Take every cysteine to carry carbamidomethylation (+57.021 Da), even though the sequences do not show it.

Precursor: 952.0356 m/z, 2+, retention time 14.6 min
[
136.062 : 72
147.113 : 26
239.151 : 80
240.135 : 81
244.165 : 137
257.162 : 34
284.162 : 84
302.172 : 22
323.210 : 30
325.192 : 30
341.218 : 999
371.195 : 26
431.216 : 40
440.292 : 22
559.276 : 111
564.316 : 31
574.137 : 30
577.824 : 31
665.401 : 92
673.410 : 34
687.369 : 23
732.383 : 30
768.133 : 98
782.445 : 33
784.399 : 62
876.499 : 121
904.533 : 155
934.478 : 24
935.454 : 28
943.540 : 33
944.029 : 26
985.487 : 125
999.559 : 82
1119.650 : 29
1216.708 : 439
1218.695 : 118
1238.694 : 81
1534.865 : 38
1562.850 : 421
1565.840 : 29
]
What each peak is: y1+ at 147.113; y2+ at 244.165; y3+ at 341.218; y4+ at 440.292; y6+ at 665.401; y9+ at 904.533; y11+ at 1119.650; y12+ at 1216.708; b3+ at 302.172; b4+ at 431.216; b5+ at 559.276; b6+ at 687.369; b9+ at 999.559; b12+ at 1238.694; b14++ at 732.383; b15+ at 1562.850; y3-H2O+ at 323.210; b3-H2O+ at 284.162; a15+ at 1534.865; parent-NH3++ at 943.540; internal PAA at 240.135; internal QK at 257.162; internal LEQ at 371.195; internal PAAPQV at 564.316
Best candidate: STLEQKPSKPAAPQVPPK
How sure: almost certain, 99%
Also possible: -
Molecular formula: C85H143N23O26 | Explained intensity: 76% | Bond coverage: 11 of 17 | Species: Homo sapiens | Stretches of unproven order: S1-L3, S8-K9, P10-A12, P13-Q14

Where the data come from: Sample: Homo sapiens. Experimental condition: run type: fraction series; strain: Hep3B; material: cells; health: hepatocellular carcinoma; method: Q Exactive, data-dependent LC-MS/MS; fraction: fraction 4. MS2 fragmentation method: HCD.